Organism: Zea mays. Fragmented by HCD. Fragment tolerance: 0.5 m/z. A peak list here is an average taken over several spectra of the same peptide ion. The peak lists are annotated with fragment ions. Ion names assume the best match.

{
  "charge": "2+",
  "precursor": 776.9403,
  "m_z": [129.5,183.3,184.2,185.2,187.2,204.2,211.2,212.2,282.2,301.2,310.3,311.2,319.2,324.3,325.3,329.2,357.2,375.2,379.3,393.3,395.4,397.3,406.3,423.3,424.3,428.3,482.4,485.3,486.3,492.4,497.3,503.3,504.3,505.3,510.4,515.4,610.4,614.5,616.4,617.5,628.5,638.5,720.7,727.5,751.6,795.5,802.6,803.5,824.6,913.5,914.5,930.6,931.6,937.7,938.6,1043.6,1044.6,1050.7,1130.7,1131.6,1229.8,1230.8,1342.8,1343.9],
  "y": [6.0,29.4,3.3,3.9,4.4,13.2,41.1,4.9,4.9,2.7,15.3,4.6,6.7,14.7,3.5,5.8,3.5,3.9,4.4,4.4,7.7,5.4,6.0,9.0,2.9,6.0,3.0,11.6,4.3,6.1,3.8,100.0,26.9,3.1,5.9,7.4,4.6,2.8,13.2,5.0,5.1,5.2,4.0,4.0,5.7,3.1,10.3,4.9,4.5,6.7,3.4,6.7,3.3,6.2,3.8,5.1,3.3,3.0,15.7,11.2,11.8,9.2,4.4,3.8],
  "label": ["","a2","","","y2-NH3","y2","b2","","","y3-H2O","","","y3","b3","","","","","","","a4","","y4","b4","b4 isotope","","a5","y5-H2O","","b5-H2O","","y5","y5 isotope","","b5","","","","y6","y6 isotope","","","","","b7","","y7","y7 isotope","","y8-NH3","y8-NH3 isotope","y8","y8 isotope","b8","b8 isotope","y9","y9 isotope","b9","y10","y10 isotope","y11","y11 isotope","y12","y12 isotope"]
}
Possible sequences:
  LPIVSLQWIPSDGK, 99%
Modified residues: none
Elemental formula: C73H117N17O20
Share of listed intensity explained: 76%
Backbone bonds with an ion: 11 of 13